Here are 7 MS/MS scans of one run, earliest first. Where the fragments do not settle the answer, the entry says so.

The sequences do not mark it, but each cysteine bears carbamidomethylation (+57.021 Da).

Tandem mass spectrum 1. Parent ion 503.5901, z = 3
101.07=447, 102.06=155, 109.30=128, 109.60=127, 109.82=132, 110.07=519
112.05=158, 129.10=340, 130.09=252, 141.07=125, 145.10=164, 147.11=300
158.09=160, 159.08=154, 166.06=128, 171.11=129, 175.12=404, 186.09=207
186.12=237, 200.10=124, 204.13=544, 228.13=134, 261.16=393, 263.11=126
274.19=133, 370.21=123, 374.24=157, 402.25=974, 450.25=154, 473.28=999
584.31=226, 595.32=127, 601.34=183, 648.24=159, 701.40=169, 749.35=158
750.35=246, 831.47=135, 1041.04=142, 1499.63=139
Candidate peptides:
1. VNVHGGGETGQAGAVR: 0.90
Calculated monoisotopic mass: 1507.7492 Da | Bond coverage: 7 of 15
Annotation: 101.07 is Imm-Q, 102.06 is Imm-E, 110.07 is Imm-H, 141.07 is internal-TG-H2O, 158.09 is y1-NH3, 159.08 is internal-TG, 171.11 is internal-AV, 175.12 is y1, 186.09 is internal-GQ, 186.12 is a2, 200.10 is internal-QA, 228.13 is internal-GAV, 274.19 is y2, 402.25 is y4, 450.25 is b4, 473.28 is y5, 584.31 is y6-NH3, 601.34 is y6, 750.35 is b8

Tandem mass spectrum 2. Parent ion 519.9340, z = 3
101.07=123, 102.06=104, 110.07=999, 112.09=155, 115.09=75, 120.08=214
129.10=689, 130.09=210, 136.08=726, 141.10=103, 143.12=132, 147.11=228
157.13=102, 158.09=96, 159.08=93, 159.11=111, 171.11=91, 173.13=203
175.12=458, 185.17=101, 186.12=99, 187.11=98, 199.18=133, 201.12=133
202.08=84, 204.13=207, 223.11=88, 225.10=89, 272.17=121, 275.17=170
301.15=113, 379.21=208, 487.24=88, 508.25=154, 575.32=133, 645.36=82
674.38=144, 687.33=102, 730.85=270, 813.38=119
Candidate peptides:
1. YSHVM[Oxidation]HLVSNVAGK: 0.90
Calculated monoisotopic mass: 1556.7769 Da | Bond coverage: 5 of 13
Annotation: 110.07 is Imm-H, 129.10 is y1-H2O, 130.09 is y1-NH3, 136.08 is Imm-Y, 147.11 is y1, 186.12 is y2-H2O, 187.11 is y2-NH3, 204.13 is y2, 223.11 is a2, 275.17 is y3, 301.15 is internal-VSN, 575.32 is y6, 674.38 is y7

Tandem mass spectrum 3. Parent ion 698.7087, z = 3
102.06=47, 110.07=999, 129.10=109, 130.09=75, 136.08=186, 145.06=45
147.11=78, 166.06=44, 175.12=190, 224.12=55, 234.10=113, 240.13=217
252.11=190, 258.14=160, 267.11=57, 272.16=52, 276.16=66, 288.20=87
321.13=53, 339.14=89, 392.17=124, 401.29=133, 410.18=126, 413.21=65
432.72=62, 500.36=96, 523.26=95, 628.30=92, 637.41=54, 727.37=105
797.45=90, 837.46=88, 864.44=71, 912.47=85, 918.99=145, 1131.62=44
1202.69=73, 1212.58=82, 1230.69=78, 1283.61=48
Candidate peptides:
1. GSLYVTRPSLGVHVNTHEK: 0.99
Calculated monoisotopic mass: 2093.1018 Da | Bond coverage: 10 of 18
Annotation: 102.06 is Imm-E, 110.07 is Imm-H, 129.10 is y1-H2O, 130.09 is y1-NH3, 136.08 is Imm-Y, 145.06 is b2, 147.11 is y1, 240.13 is b3-H2O, 258.14 is b3, 267.11 is internal-HE, 276.16 is y2, 413.21 is y3, 432.72 is y7²⁺, 628.30 is y5, 727.37 is y6, 837.46 is y15²⁺, 864.44 is y7, 918.99 is y16²⁺, 1131.62 is b11, 1202.69 is a12, 1230.69 is b12
Likely co-fragmented peptide: GGHSAIVSTAGNEDCHVILR, 3+, precursor 698.35. Ions: 175.12 is y1, 252.11 is b3, 288.20 is y2, 339.14 is b4, 401.29 is y3, 410.18 is b5, 500.36 is y4, 523.26 is b6, 637.41 is y5, 797.45 is y6, 912.47 is y7, 1212.58 is y10, 1283.61 is y11

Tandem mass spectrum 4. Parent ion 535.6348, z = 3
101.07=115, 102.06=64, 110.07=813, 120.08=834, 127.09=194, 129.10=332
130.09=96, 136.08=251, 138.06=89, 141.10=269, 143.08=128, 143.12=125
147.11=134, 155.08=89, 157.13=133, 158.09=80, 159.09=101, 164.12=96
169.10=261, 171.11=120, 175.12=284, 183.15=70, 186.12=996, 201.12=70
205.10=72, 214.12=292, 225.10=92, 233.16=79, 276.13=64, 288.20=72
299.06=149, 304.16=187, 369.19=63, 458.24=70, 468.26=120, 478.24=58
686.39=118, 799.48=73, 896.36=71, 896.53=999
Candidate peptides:
1. NVVATSHPLAAQAGLR: 0.90
Calculated monoisotopic mass: 1603.8794 Da | Bond coverage: 6 of 15
Annotation: 101.07 is Imm-Q, 110.07 is Imm-H, 143.08 is internal-AA, 143.12 is internal-VA-CO, 158.09 is y1-NH3, 171.11 is internal-VA, 175.12 is y1, 186.12 is a2, 214.12 is b2, 225.10 is internal-SH, 288.20 is y2, 686.39 is y7, 799.48 is y8, 896.53 is y9

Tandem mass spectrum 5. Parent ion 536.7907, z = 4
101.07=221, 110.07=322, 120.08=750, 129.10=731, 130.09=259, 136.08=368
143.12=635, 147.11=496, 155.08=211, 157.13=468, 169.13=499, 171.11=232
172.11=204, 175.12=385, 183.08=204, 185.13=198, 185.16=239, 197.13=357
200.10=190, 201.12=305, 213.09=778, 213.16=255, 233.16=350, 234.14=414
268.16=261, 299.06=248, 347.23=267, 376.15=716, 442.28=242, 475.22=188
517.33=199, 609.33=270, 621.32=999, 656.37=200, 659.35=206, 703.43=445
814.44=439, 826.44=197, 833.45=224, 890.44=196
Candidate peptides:
1. M[Oxidation]NKPSEVKPVALNVPDYVK: 0.60
Annotation: 129.10 is y1-H2O, 130.09 is y1-NH3, 136.08 is Imm-Y, 147.11 is y1, 621.32 is y5

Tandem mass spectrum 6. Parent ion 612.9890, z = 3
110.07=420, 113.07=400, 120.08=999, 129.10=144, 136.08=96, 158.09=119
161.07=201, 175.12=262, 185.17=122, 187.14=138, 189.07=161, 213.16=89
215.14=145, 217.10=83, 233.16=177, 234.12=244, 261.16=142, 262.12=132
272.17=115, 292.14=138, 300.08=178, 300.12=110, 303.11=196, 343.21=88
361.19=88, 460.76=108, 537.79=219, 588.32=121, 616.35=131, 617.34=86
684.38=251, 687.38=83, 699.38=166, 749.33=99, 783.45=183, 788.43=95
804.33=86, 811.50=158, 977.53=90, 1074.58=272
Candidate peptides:
1. GMNFVLTPGHVNQVAPR: 0.99
Calculated monoisotopic mass: 1835.9465 Da | Bond coverage: 11 of 16
Annotation: 110.07 is Imm-H, 120.08 is Imm-F, 158.09 is y1-NH3, 161.07 is a2, 175.12 is y1, 185.17 is internal-VL-CO, 187.14 is internal-LT-CO, 189.07 is b2, 213.16 is internal-VL, 215.14 is internal-LT, 234.12 is internal-NF-CO, 262.12 is internal-NF, 272.17 is y2, 292.14 is internal-PGH, 303.11 is b3, 343.21 is y3, 361.19 is internal-NFV, 460.76 is y8²⁺, 537.79 is y10²⁺, 588.32 is y11²⁺, 684.38 is y6, 783.45 is y7, 977.53 is y9, 1074.58 is y10

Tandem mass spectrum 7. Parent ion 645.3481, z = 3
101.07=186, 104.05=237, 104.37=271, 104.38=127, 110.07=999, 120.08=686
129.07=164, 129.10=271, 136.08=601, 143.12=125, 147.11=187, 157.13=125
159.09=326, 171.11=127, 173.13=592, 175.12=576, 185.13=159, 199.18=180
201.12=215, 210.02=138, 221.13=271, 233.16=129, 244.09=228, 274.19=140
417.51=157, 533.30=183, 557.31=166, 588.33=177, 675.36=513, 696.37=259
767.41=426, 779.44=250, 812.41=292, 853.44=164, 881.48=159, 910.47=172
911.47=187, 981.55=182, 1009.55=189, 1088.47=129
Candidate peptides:
1. GGISLRPGDGVIHSWLNR: 0.90
Calculated monoisotopic mass: 1933.0282 Da | Bond coverage: 7 of 17
Annotation: 110.07 is Imm-H, 159.09 is Imm-W, 175.12 is y1, 588.33 is y4, 675.36 is y5, 812.41 is y6, 853.44 is b9, 910.47 is b10, 911.47 is b10 iso1, 1009.55 is b11

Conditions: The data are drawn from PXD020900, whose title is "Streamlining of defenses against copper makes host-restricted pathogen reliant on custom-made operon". The sample derives from Bordetella bronchiseptica. Experimental condition: material: cells; medium: Stainer-Scholte medium. Cleavage enzyme: trypsin. Recorded on Q Exactive.